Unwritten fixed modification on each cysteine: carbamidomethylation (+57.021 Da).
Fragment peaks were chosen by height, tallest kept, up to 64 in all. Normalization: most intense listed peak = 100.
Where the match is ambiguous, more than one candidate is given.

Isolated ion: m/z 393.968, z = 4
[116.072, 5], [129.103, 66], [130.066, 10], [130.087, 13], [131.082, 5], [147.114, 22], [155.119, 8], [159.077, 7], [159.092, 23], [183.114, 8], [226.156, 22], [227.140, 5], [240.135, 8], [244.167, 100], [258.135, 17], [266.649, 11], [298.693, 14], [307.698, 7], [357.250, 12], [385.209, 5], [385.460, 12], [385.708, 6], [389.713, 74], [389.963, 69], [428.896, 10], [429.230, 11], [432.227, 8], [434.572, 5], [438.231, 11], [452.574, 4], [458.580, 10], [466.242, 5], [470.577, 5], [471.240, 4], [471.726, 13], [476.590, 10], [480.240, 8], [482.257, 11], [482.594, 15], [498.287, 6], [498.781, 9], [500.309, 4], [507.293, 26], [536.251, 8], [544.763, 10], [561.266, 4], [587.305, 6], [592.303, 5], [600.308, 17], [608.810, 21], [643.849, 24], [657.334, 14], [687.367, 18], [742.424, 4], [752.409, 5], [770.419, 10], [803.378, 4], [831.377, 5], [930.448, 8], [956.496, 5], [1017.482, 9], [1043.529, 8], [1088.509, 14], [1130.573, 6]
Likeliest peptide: KASSWNREEKIPK
Reliability: secure
Modified residues: none | Formula: C69H113N21O21 | Intensity explained: 71% | Bonds covered: 9 of 12 | Neutral mass: 1571.843 Da | Residues the ladder does not order: S4-W5, N6-E8
Fragment matches: {"y2": 244.167, "precursor-NH3^4": 389.713, "precursor-NH3^4 13C": 389.963, "y1-H2O": 129.103, "y8^2": 507.293, "y10^2": 643.849, "Imm-W": 159.092, "y2-H2O": 226.156, "y1": 147.114, "b10^2": 608.810, "y11^2": 687.367, "y12^3 13C": 482.594, "y5-H2O^2": 298.693, "b9": 1088.509, "b8-NH3^2": 471.726, "y1-NH3": 130.087, "y3": 357.250, "y12^3": 482.257, "b9^2": 544.763, "y11^3": 458.580, "y8-NH3^2": 498.781, "b8^2": 480.240, "b2-NH3": 183.114, "b9-NH3^2": 536.251, "AS internal": 159.077, "y5^2": 307.698, "y8-H2O^2": 498.287, "y2-NH3": 227.140, "AS-CO internal": 131.082, "b8-H2O^2": 471.240}

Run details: Sample species: Homo sapiens. Proteins were cut into peptides with trypsin. The fragmentation method was HCD.